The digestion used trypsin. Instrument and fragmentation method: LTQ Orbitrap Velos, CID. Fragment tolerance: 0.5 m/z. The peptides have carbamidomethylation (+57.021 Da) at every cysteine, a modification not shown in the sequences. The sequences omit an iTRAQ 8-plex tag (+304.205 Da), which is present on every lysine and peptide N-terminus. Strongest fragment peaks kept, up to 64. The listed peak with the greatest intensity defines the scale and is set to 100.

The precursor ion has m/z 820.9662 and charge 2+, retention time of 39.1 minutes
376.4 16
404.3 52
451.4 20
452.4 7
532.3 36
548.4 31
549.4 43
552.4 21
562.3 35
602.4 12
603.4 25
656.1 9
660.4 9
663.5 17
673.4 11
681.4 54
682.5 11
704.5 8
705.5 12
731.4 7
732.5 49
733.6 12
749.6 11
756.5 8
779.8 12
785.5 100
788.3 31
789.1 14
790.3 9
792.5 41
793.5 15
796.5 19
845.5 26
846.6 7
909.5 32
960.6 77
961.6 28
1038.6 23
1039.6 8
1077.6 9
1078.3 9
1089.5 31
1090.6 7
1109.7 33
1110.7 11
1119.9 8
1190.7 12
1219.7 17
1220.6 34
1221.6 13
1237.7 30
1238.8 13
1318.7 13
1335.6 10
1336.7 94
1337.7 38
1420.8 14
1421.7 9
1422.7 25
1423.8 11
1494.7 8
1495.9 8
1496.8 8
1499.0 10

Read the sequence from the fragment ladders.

Precursor m/z 820.9662 at 2+ works out to 1639.918 Da neutral mass.

y ions, from the C-terminus, starting at water plus a proton (19.018):
y1 451.4: +432.4 = K(+304.21)
y2 552.4: +101.0 = T
y3 681.4: +129.0 = E
y4 796.5: +115.1 = D
y5 909.5: +113.0 = L/I
y6 1038.6: +129.1 = E
y7 1109.7: +71.1 = A
y8 1237.7: +128.0 = Q
Mass difference, last y ion to MH+: 403.2 = V with the terminal +304.21

b ladder, read from the N-terminal end, beginning with a proton (1.007):
b1 404.3: +403.3 = V with the terminal +304.21
b2 532.3: +128.0 = Q
b3 603.4: +71.1 = A
b4 732.5: +129.1 = E
b5 845.5: +113.0 = L/I
b6 960.6: +115.1 = D
b7 1089.5: +128.9 = E
b8 1190.7: +101.2 = T
MH+ minus water minus the last b ion: 432.2 = K(+304.21)

The matched peptide reads VQAELDETK and has a calculated mass of 1639.924 Da. Telling L from I takes more than these masses.

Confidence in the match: 99%
Interpreted peaks:
m/z 451.4: y1
m/z 552.4: y2
m/z 681.4: y3
m/z 796.5: y4
m/z 909.5: y5
m/z 1038.6: y6
m/z 1109.7: y7
m/z 1237.7: y8
m/z 404.3: b1
m/z 532.3: b2
m/z 603.4: b3
m/z 732.5: b4
m/z 845.5: b5
m/z 960.6: b6
m/z 1089.5: b7
m/z 1190.7: b8
m/z 663.5: y3-H2O
m/z 1219.7: y8-H2O
m/z 1220.6: y8-NH3
m/z 376.4: a1
m/z 452.4: y1 iso1
m/z 682.5: y3 iso1
m/z 733.6: b4 iso1
m/z 846.6: b5 iso1
m/z 961.6: b6 iso1
m/z 1039.6: y6 iso1
m/z 1090.6: b7 iso1
m/z 1110.7: y7 iso1
m/z 1221.6: y8-NH3 iso1
m/z 1238.8: y8 iso1